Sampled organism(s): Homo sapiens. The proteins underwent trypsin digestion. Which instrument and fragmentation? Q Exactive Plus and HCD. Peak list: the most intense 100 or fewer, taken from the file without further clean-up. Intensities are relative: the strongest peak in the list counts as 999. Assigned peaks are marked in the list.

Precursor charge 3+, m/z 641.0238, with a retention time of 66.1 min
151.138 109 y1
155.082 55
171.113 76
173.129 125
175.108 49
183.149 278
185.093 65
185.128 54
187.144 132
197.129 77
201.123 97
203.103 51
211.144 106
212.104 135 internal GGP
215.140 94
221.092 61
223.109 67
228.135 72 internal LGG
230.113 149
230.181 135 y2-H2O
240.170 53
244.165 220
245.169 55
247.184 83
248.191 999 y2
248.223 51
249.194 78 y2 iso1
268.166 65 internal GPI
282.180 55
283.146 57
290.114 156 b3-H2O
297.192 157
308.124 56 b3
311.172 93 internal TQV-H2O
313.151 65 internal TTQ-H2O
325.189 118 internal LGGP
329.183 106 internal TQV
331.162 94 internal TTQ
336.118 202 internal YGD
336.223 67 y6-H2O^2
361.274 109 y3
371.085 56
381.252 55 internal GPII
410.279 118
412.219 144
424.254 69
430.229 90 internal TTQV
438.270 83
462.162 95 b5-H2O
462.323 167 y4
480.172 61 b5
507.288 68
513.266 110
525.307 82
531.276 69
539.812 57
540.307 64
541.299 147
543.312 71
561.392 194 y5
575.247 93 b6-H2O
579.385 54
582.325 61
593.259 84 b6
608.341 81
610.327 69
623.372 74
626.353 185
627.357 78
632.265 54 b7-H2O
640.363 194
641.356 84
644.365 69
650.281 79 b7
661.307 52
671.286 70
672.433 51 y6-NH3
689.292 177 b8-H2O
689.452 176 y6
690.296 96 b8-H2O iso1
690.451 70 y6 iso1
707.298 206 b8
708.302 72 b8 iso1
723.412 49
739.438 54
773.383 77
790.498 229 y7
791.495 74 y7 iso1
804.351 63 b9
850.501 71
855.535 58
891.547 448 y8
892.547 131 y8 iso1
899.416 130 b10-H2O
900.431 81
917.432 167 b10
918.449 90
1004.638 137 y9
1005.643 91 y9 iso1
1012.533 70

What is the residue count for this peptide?
It contains 19 residues.

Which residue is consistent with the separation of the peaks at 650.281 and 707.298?
That is a gap of 57.017, so it matches glycine (G) (residue mass 57.021).

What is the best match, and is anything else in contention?
GSYGDLGGPIITTQVTIPK(+4), firm, 99%

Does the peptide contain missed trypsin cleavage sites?
No missed cleavages.

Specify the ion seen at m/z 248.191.
It is y2 at m/z 248.191: the last 2 residues (PK), charge 1+.